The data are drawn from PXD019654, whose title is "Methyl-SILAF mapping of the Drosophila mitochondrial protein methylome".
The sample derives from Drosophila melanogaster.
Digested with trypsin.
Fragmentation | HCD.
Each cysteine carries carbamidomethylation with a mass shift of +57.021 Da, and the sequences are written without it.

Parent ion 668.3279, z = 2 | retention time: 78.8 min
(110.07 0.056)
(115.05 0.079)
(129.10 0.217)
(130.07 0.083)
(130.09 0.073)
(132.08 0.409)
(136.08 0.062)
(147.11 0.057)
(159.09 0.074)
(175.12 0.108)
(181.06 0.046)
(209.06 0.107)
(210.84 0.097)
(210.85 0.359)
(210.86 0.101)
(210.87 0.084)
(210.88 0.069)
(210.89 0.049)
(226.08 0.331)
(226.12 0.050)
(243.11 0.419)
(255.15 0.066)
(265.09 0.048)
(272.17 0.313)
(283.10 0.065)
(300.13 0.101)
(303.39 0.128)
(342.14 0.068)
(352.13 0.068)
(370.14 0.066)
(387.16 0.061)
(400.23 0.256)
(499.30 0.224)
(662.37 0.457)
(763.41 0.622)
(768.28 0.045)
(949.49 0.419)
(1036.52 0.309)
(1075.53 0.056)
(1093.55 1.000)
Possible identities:
1) NQGSWTYVQPR [99%]
Monoisotopic mass: 1334.6367 Da
Share of listed intensity explained: 69%
Bond coverage: 9 of 10
Order taken from the database: N1-Q2
Assignments: 1093.55 is y9 | 763.41 is y6 | 662.37 is y5 | 949.49 is y7 | 243.11 is b2 | 226.08 is b2-NH3 | 272.17 is y2 | 1036.52 is y8 | 400.23 is y3 | 499.30 is y4 | 175.12 is y1 | 300.13 is b3 | 159.09 is imm(W) | 370.14 is b4-NH3 | 255.15 is y2-NH3 | 283.10 is b3-NH3 | 136.08 is imm(Y) | 387.16 is b4 | 1075.53 is y9-H2O | 226.12 is internal QP